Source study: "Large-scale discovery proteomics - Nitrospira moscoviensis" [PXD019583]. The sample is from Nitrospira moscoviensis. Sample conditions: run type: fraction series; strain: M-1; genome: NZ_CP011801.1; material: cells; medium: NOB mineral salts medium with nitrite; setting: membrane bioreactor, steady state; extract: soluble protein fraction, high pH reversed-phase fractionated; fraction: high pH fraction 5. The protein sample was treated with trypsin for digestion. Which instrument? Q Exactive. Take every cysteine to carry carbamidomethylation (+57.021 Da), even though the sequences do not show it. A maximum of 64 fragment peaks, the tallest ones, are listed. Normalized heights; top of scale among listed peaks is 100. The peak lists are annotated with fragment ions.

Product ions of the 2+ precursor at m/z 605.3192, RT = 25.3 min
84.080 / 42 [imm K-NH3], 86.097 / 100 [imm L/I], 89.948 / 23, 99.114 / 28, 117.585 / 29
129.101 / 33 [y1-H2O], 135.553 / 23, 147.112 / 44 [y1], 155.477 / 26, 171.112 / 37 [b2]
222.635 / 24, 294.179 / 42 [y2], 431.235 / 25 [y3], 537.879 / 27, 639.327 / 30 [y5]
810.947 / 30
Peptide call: LGSEALHAHFK (prob. 99%)
PTMs: none
Precursor error: -5.3 ppm
Cleavages seen: 5 of 10
From protein: Ferredoxin, 2Fe-2S (NITMOv2_1137, A0A0K2G9D9)
Position in protein: 27-37
Species: Nitrospira moscoviensis
Neutral mass: 1208.624 Da